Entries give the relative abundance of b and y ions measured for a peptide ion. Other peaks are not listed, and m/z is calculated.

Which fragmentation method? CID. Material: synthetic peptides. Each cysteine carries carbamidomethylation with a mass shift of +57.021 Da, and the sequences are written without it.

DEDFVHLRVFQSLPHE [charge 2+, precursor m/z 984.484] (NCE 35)
(285.12, 26) y2
(360.10, 20) b3
(382.17, 377) y3
(495.26, 17) y4
(507.17, 17) b4
(556.28, 2) b9(2+)
(582.29, 61) y5
(606.24, 13) b5
(613.34, 2) y10(2+)
(681.87, 82) y11(2+)
(693.84, 60) b11(2+)
(710.35, 27) y6
(731.40, 63) y12(2+)
(737.36, 77) b12(2+)
(743.30, 72) b6
(793.90, 65) b13(2+)
(804.94, 341) y13(2+)
(842.43, 81) b14(2+)
(856.38, 79) b7
(857.42, 75) y7
(862.45, 135) y14(2+)
(910.96, 391) b15(2+)
(926.97, 194) y15(2+)
(956.48, 70) y8
(1012.48, 47) b8
(1111.55, 62) b9
(1112.58, 136) y9
(1225.67, 93) y10
(1258.62, 102) b10
(1362.73, 90) y11
(1386.68, 156) b11
(1461.80, 13) y12
(1473.71, 69) b12
(1586.80, 1000) b13
(1608.86, 5) y13
(1683.85, 10) b14
(1723.89, 1) y14
(1820.91, 1) b15

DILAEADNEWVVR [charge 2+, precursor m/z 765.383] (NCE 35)
(229.12, 75) b2
(274.19, 387) y2
(342.20, 306) b3
(373.26, 428) y3
(413.24, 269) b4
(459.23, 9) y7(2+)
(494.75, 6) y8(2+)
(542.28, 327) b5
(559.27, 567) y9(2+)
(559.34, 567) y4
(594.79, 70) y10(2+)
(613.32, 331) b6
(651.33, 597) y11(2+)
(688.38, 169) y5
(707.87, 26) y12(2+)
(728.35, 164) b7
(802.42, 252) y6
(842.39, 95) b8
(917.45, 711) y7
(971.43, 468) b9
(988.48, 1000) y8
(1117.53, 803) y9
(1157.51, 470) b10
(1188.56, 543) y10
(1256.58, 496) b11
(1301.65, 76) y11
(1355.65, 534) b12

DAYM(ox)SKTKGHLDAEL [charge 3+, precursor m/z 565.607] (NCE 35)
(187.07, 25) b2
(261.14, 6) y2
(332.18, 8) y3
(349.18, 1) y6(2+)
(350.13, 9) b3
(356.65, 3) b6(2+)
(407.18, 2) b7(2+)
(441.74, 3) y8(2+)
(447.21, 12) y4
(471.22, 5) b8(2+)
(492.26, 13) y9(2+)
(497.17, 33) b4
(499.73, 25) b9(2+)
(556.31, 79) y10(2+)
(568.26, 1) b10(2+)
(584.20, 5) b5
(599.82, 11) y11(2+)
(624.81, 61) b11(2+)
(673.34, 25) y12(2+)
(682.32, 91) b12(2+)
(697.35, 5) y6
(712.30, 6) b6
(717.84, 172) b13(2+)
(754.87, 117) y13(2+)
(782.36, 1000) b14(2+)
(790.39, 5) y14(2+)
(813.34, 4) b7
(882.47, 1) y8
(941.44, 1) b8
(983.52, 2) y9
(998.46, 1) b9
(1135.52, 1) b10
(1198.64, 1) y11
(1248.60, 1) b11
(1363.63, 1) b12

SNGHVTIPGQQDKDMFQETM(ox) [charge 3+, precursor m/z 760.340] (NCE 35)
(248.12, 11) b5(2+)
(259.10, 8) b3
(267.10, 98) y2
(355.19, 7) b7(2+)
(396.14, 63) y3
(396.16, 63) b4
(432.22, 9) b9(2+)
(495.23, 66) b5
(496.25, 43) b10(2+)
(523.22, 32) y8(2+)
(524.20, 108) y4
(560.28, 33) b11(2+)
(596.28, 56) b6
(644.76, 66) y10(2+)
(671.27, 212) y5
(709.36, 417) b7
(739.36, 450) b14(2+)
(785.83, 165) y13(2+)
(802.31, 65) y6
(804.88, 281) b15(2+)
(842.37, 42) y14(2+)
(863.44, 56) b9
(878.41, 465) b16(2+)
(892.90, 31) y15(2+)
(917.34, 51) y7
(942.43, 496) y16(2+)
(942.44, 496) b17(2+)
(991.50, 118) b10
(1006.96, 1000) b18(2+)
(1039.47, 28) y18(2+)
(1045.43, 22) y8
(1057.48, 846) b19(2+)
(1096.49, 24) y19(2+)
(1119.55, 15) b11
(1160.46, 40) y9
(1234.58, 20) b12
(1288.52, 17) y10
(1362.68, 2) b13
(1473.60, 2) y12

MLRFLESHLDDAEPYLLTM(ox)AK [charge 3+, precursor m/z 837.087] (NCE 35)
(245.13, 1) b2
(274.65, 1) b4(2+)
(290.16, 1) y5(2+)
(346.70, 1) y6(2+)
(365.19, 11) y3
(395.72, 1) b6(2+)
(401.23, 14) b3
(428.24, 4) y7(2+)
(439.23, 2) b7(2+)
(466.23, 32) y4
(476.76, 43) y8(2+)
(507.76, 109) b8(2+)
(541.28, 4) y9(2+)
(548.30, 6) b4
(564.31, 80) b9(2+)
(579.32, 51) y5
(621.82, 187) b10(2+)
(634.32, 3) y11(2+)
(661.39, 31) b5
(679.33, 338) b11(2+)
(692.40, 48) y6
(714.85, 286) b12(2+)
(748.37, 13) y13(2+)
(779.37, 1000) b13(2+)
(790.43, 164) b6
(827.90, 67) b14(2+)
(855.46, 19) y7
(860.42, 107) y15(2+)
(877.46, 60) b7
(952.52, 579) y8
(981.48, 2) y17(2+)
(1014.52, 66) b8
(1055.01, 12) y18(2+)
(1073.04, 18) b18(2+)
(1081.56, 128) y9
(1127.60, 8) b9
(1146.56, 6) b19(2+)
(1152.60, 85) y10
(1182.07, 22) b20(2+)
(1189.61, 1) y20(2+)
(1242.63, 10) b10
(1267.62, 43) y11
(1357.66, 8) b11
(1382.65, 68) y12
(1428.69, 7) b12
(1495.73, 26) y13
(1557.74, 38) b13

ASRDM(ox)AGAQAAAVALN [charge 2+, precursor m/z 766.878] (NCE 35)
(246.14, 10) y2
(315.18, 14) b3
(317.18, 46) y3
(388.67, 1) b8(2+)
(416.25, 47) y4
(430.20, 29) b4
(487.29, 33) y5
(488.22, 24) b10(2+)
(523.74, 79) b11(2+)
(558.32, 25) y6
(559.26, 333) b12(2+)
(577.24, 73) b5
(608.79, 854) b13(2+)
(629.36, 49) y7
(644.31, 1000) b14(2+)
(648.28, 57) b6
(700.85, 713) b15(2+)
(705.30, 34) b7
(731.36, 26) y15(2+)
(757.42, 91) y8
(776.34, 63) b8
(828.46, 40) y9
(885.48, 8) y10
(904.39, 133) b9
(956.52, 19) y11
(975.43, 130) b10
(1046.47, 206) b11
(1103.55, 36) y12
(1117.51, 265) b12
(1216.57, 268) b13
(1218.58, 13) y13
(1287.61, 41) b14
(1400.70, 4) b15
(1461.71, 1) y15

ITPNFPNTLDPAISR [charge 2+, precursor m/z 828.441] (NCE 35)
(262.15, 5) y2
(312.19, 1) b3
(375.24, 2) y3
(386.22, 1) y7(2+)
(426.23, 1) b4
(446.27, 1) y4
(542.29, 4) y10(2+)
(543.32, 100) y5
(573.30, 37) b5
(615.83, 15) y11(2+)
(658.35, 30) y6
(670.36, 3) b6
(672.85, 1) y12(2+)
(721.38, 1000) y13(2+)
(771.90, 30) y14(2+)
(784.40, 9) b7
(872.48, 7) y8
(885.45, 3) b8
(986.53, 7) y9
(998.53, 13) b9
(1083.58, 184) y10
(1113.56, 41) b10
(1210.61, 1) b11
(1230.65, 19) y11
(1281.65, 2) b12
(1344.69, 3) y12
(1394.73, 11) b13
(1441.74, 13) y13
(1481.76, 2) b14

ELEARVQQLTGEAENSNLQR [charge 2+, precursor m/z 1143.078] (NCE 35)
(372.18, 4) b3
(416.26, 11) y3
(443.21, 9) b4
(530.30, 26) y4
(599.31, 51) b5
(613.33, 3) b11(2+)
(617.34, 41) y5
(666.33, 6) y12(2+)
(698.38, 24) b6
(713.37, 13) b13(2+)
(731.38, 269) y6
(826.44, 43) b7
(834.91, 5) b15(2+)
(843.92, 44) y15(2+)
(860.42, 55) y7
(878.43, 14) b16(2+)
(921.97, 22) y16(2+)
(931.46, 321) y8
(935.45, 18) b17(2+)
(954.50, 27) b8
(957.49, 1000) y17(2+)
(1022.01, 49) y18(2+)
(1056.02, 13) b19(2+)
(1060.50, 37) y9
(1067.58, 60) b9
(1078.56, 345) y19(2+)
(1117.52, 118) y10
(1168.63, 27) b10
(1218.57, 202) y11
(1225.65, 19) b11
(1331.66, 68) y12
(1354.70, 187) b12
(1425.73, 68) b13
(1459.71, 67) y13
(1554.78, 141) b14
(1587.77, 62) y14
(1668.82, 30) b15
(1686.84, 80) y15
(1755.85, 19) b16
(1869.89, 7) b17
(1982.98, 24) b18

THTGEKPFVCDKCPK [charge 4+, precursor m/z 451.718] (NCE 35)
(147.11, 9) y1
(178.10, 9) y4(3+)
(199.10, 4) b4(2+)
(216.44, 6) y5(3+)
(239.11, 173) b2
(244.17, 22) y2
(251.13, 7) b7(3+)
(263.62, 3) b5(2+)
(266.65, 43) y4(2+)
(269.79, 6) y6(3+)
(324.16, 10) y5(2+)
(327.66, 10) b6(2+)
(333.17, 3) b9(3+)
(340.16, 32) b3
(376.19, 10) b7(2+)
(384.18, 706) y9(3+)
(386.52, 15) b10(3+)
(397.18, 22) b4
(404.18, 70) y6(2+)
(404.20, 70) y3
(426.88, 272) y10(3+)
(449.72, 1) b8(2+)
(453.71, 7) y7(2+)
(467.56, 7) b12(3+)
(469.90, 8) y11(3+)
(488.90, 121) y12(3+)
(499.26, 28) b9(2+)
(522.59, 1000) y13(3+)
(526.23, 120) b5
(527.25, 146) y8(2+)
(532.29, 57) y4
(553.25, 58) b14(3+)
(568.27, 101) y14(3+)
(575.77, 950) y9(2+)
(579.27, 21) b10(2+)
(639.82, 17) y10(2+)
(647.32, 27) y5
(654.32, 63) b6
(700.84, 2) b12(2+)
(704.34, 8) y11(2+)
(732.85, 18) y12(2+)
(751.37, 2) b7
(780.85, 5) b13(2+)
(783.38, 1) y13(2+)
(807.35, 32) y6
(851.91, 1) y14(2+)
(898.44, 1) b8
(906.42, 14) y7
(997.51, 2) b9
(1053.49, 2) y8
(1150.54, 1) y9